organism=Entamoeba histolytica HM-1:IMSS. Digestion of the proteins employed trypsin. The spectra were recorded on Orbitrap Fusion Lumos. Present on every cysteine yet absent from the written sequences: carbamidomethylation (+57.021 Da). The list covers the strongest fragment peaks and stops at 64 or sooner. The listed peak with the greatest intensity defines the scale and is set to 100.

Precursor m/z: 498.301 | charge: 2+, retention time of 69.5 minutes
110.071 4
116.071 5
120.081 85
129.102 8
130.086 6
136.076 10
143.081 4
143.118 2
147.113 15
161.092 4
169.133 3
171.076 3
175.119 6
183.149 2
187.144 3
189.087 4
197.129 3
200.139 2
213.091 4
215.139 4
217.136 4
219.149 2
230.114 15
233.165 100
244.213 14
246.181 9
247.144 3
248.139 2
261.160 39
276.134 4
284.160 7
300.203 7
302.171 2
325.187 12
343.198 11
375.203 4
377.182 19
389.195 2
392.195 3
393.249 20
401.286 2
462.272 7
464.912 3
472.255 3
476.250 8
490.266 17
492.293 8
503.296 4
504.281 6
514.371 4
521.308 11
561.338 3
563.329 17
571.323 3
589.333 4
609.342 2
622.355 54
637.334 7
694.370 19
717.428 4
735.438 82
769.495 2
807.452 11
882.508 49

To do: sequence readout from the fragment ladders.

Precursor at m/z 498.301 and 2+, hence neutral mass 994.587 Da.

y ions read from the C-terminal end; the starting point is water plus a proton (19.018):
y1 147.113: +128.095 = K
y2 246.181: +99.068 = V
y3 393.249: +147.068 = F
y4 521.308: +128.059 = Q
y5 622.355: +101.047 = T
y6 735.438: +113.083 = L/I
y7 882.508: +147.070 = F
Delta (MH+ - last y): 113.09 = L/I

Match = IFITQFVK, mass (calc.) = 994.585 Da. Telling L from I takes more than these masses.

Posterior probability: 0.99
Annotation:
  120.081 imm F
  129.102 y1-H2O
  130.086 y1-NH3
  147.113 y1
  187.144 internal-IT-CO
  197.129 internal-IT-H2O
  215.139 internal-IT
  219.149 internal-FV-CO
  230.114 internal-TQ
  233.165 a2
  246.181 y2
  247.144 internal-FV
  248.139 internal-QF-CO
  261.160 b2
  276.134 internal-QF
  325.187 internal-ITQ-H2O
  343.198 internal-ITQ
  375.203 internal-QFV
  377.182 internal-TQF
  393.249 y3
  476.250 internal-TQFV
  490.266 internal-FITQ
  503.296 y4-H2O
  504.281 y4-NH3
  521.308 y4
  622.355 y5
  717.428 y6-H2O
  735.438 y6
  882.508 y7